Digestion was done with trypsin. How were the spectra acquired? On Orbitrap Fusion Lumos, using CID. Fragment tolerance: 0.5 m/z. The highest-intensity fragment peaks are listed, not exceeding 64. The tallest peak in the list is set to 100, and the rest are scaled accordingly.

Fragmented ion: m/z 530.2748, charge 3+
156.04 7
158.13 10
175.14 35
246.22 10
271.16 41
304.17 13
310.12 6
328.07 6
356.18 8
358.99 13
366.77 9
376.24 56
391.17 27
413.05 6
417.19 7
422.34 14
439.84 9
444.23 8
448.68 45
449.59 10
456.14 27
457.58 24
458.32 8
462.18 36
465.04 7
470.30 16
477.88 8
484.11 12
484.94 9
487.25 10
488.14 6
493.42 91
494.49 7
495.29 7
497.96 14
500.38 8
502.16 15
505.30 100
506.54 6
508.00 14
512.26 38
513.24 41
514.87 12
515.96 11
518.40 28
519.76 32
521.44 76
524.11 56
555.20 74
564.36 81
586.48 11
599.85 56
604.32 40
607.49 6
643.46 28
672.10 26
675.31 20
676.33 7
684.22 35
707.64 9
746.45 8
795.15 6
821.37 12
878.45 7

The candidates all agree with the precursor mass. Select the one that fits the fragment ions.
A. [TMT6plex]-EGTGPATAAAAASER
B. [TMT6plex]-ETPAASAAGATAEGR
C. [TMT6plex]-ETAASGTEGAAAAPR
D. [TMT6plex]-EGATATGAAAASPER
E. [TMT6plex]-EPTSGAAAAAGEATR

Best fit: A
For the b and y ions, the match counts are 9 for A, 4 for B, 6 for C, 5 for D and 7 for E.

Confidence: 99%
Assignments: {"y1": 175.14, "y2": 304.17, "y3": 391.17, "y4": 462.18, "y6": 604.32, "y7": 675.31, "y8": 746.45, "b7 2+": 422.34, "b8 2+": 457.58, "b9 2+": 493.42, "b11 2+": 564.36, "b12 2+": 599.85, "b13 2+": 643.46, "y4-H2O": 444.23, "b8-H2O 2+": 448.68, "b10-H2O 2+": 519.76, "y7 M+1": 676.33}